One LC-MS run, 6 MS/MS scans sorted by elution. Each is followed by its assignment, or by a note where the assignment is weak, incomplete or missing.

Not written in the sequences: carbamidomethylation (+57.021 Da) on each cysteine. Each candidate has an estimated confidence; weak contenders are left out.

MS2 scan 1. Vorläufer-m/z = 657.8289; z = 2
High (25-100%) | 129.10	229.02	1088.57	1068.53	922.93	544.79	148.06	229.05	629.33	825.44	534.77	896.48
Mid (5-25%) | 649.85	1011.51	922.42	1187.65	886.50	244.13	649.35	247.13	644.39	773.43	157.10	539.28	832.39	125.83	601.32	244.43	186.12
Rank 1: none found

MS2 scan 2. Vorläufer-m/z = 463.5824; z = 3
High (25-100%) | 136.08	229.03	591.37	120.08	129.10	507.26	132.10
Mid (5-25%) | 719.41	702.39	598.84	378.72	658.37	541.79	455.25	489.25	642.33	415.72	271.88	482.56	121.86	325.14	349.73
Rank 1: KTYGGYQGRVFL - probable
Chemical formula: C65H97N17O17
Calculated mass: 1387.7248 Da
Bond coverage: 4 of 11
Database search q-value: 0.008
Protein match: Hyaluronan and proteoglycan link protein 1 (HAPLN1, P10915)
Species: Homo sapiens
Order taken from the database: K1-G5, G8-F11
Peak labels: 132.10 y1, 591.37 y5, 719.41 y6, 507.26 b5, 702.39 y6-NH3, 489.25 b5-H2O, 120.08 imm F, 136.08 imm Y

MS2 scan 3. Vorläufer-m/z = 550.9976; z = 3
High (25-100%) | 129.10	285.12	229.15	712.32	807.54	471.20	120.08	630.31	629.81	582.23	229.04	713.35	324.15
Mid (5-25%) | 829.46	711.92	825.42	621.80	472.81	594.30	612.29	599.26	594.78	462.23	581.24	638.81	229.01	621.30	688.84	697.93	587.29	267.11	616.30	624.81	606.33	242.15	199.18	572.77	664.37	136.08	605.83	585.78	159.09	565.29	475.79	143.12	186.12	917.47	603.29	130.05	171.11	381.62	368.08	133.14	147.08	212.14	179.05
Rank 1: KSELEKEPLRVIPL - uncertain
Peak labels: 229.15 y2, 807.54 y7, 587.29 b5, 711.92 b12++

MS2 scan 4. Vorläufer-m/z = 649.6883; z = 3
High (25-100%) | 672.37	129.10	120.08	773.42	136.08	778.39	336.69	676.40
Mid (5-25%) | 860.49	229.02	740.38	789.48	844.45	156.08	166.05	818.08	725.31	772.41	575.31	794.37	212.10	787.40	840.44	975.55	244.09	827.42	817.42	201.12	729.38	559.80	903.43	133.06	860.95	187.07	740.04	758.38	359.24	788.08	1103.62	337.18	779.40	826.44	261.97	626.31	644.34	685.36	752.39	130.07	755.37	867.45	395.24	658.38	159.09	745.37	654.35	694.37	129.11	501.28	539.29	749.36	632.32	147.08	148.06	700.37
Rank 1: no peptide assigned

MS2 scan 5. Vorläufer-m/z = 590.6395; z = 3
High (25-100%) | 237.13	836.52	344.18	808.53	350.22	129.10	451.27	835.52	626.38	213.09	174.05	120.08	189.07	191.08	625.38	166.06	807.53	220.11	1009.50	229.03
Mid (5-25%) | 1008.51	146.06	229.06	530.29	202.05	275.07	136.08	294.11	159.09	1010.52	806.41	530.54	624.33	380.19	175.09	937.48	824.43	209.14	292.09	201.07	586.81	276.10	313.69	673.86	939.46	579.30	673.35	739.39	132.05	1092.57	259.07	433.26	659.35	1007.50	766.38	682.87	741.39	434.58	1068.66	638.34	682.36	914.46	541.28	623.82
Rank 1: unassigned

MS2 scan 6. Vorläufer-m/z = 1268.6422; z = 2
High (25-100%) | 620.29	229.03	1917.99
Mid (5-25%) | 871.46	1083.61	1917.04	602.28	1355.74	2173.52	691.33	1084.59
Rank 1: KVQETGDIVISNAYVDLAPTSGTSA - uncertain
Peak labels: 620.29 y7, 691.33 y8, 871.46 b8, 1083.61 b10, 602.28 y7-H2O

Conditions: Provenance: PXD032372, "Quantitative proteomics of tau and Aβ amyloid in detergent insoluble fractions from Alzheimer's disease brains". The sample derives from Homo sapiens. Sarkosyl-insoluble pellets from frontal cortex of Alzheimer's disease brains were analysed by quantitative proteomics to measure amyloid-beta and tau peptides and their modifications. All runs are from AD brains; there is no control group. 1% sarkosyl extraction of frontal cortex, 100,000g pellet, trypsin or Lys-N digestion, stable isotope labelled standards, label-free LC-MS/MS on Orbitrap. The sample: material: frontal cortex; clinical group: Alzheimer's disease. Cleaved with Lys-N. Acquired on Orbitrap Eclipse with HCD.